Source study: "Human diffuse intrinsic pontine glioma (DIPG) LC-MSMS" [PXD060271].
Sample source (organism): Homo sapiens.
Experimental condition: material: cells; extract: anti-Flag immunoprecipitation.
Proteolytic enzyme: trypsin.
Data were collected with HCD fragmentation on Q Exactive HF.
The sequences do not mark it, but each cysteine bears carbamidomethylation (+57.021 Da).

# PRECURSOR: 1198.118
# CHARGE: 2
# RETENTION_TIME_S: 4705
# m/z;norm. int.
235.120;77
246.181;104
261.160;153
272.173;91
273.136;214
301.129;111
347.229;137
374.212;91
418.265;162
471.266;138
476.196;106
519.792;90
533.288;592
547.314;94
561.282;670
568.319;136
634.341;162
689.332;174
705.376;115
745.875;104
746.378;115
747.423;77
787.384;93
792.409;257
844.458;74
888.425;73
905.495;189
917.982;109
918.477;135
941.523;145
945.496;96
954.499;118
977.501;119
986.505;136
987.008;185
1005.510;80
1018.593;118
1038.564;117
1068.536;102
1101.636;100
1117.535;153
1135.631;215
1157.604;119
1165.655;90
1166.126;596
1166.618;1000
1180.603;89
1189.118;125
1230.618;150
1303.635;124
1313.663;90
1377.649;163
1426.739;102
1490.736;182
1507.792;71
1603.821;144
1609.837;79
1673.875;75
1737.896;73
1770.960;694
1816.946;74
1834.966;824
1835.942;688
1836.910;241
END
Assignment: IFYHPETTQLM(ox)ILSASEATVK
ID confidence: confident, 99%
PTMs: oxidation on M11; Cleavages seen: 17 of 20; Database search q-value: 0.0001; Source protein: RNA-binding protein FXR1 (FXR1, P51114); Precursor neutral mass: 2394.221 Da; Residues the ladder does not order: I1-F2, T8-Q9, V20-K21
Peak labels: 235.120 -> internal HP, 246.181 -> y2, 261.160 -> b2, 273.136 -> internal YH-28, 301.129 -> internal YH, 347.229 -> y3, 374.212 -> internal LM(ox)I, 418.265 -> y4, 533.288 -> a4, 547.314 -> y5, 561.282 -> b4, 634.341 -> y6, 689.332 -> b11^2, 705.376 -> y7, 745.875 -> b12^2, 746.378 -> b12^2+i, 787.384 -> b6, 792.409 -> y8, 888.425 -> b7, 905.495 -> y9, 917.982 -> y17^2, 918.477 -> y17^2+i, 977.501 -> y18-18^2, 986.505 -> y18^2, 987.008 -> y18^2+i, 1117.535 -> b9, 1189.118 -> precursor-18^2, 1230.618 -> b10, 1377.649 -> b11, 1426.739 -> b12-64, 1490.736 -> b12, 1507.792 -> y14, 1603.821 -> b13, 1737.896 -> y16, 1770.960 -> y17-64, 1816.946 -> y17-18, 1834.966 -> y17